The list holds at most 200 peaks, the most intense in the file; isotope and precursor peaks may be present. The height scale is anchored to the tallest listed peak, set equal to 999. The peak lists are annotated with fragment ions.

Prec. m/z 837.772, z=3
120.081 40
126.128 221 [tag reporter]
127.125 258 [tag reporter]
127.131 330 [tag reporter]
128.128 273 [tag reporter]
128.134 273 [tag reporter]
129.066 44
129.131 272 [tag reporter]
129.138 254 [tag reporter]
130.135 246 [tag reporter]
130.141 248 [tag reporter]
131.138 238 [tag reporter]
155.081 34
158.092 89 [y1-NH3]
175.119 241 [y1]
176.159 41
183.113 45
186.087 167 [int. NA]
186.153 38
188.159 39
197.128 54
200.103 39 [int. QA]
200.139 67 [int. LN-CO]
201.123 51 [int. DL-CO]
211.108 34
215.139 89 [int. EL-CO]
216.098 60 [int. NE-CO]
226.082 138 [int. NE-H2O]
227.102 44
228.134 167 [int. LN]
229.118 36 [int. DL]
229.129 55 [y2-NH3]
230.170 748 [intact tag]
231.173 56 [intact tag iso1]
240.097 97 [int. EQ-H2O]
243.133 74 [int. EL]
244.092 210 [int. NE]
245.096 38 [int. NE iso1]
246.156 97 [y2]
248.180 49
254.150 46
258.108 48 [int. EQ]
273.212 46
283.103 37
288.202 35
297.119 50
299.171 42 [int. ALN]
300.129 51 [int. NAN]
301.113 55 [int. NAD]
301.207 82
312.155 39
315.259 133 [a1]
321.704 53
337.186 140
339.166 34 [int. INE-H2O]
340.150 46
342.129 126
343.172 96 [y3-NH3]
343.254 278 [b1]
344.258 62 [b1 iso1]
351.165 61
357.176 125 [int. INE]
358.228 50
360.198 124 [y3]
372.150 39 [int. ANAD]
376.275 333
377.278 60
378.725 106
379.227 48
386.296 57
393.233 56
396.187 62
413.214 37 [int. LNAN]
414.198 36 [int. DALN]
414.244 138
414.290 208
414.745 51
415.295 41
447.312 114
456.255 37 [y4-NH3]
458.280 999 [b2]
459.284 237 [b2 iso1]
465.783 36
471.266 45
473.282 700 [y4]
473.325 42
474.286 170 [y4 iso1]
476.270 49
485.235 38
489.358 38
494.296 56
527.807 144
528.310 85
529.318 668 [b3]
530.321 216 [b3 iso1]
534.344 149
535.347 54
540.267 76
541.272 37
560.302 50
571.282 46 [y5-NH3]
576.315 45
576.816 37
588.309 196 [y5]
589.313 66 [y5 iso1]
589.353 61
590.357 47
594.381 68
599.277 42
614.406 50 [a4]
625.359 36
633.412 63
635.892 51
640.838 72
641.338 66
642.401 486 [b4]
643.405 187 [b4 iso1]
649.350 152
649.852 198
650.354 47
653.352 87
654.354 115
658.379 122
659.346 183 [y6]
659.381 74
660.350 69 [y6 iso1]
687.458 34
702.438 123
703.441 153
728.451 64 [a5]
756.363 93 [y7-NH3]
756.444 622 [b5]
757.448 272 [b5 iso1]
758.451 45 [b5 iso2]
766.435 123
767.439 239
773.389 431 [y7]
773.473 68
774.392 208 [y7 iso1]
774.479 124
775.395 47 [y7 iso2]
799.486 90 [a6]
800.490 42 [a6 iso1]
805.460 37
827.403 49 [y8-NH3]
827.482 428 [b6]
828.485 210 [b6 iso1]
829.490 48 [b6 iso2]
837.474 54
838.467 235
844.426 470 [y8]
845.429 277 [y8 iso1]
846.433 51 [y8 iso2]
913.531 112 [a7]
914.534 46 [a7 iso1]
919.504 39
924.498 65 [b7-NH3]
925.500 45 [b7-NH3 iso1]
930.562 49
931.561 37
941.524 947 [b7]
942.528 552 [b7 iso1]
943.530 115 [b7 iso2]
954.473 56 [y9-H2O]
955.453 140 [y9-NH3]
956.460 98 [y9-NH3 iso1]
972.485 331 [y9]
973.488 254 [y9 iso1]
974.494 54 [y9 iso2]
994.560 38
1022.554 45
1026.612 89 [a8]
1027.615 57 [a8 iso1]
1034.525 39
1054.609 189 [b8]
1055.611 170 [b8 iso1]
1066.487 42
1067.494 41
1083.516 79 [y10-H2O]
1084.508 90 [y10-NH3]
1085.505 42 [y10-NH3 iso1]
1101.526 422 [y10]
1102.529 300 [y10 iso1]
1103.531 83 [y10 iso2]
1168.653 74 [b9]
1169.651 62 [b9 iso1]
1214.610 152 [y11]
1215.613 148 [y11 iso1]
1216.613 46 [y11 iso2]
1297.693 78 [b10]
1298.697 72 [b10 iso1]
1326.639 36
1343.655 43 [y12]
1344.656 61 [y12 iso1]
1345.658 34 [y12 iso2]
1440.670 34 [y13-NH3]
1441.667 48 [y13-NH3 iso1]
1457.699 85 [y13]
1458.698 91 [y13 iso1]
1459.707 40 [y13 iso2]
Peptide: (+229.16)-IDALNANINELEQANADLNAR
Match confidence: very high
Alternatives: n/a
Formula: C102[13C]4H176N31[15N]O38; Calculated monoisotopic mass: 2510.2928 Da; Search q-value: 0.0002; Organism: Drosophila melanogaster; Neutral mass: 2510.294 Da; Order not fixed by the main ion series: none

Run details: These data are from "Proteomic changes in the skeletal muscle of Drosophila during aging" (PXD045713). The specimen is from Drosophila melanogaster. Sample conditions: run type: fraction series; strain: w1118; material: thorax (skeletal muscle), male; mixed conditions: age 1 week and 8 weeks; fraction: 10. Digestion protease: trypsin. Peptides were fragmented with HCD and the spectra were recorded on Orbitrap Fusion.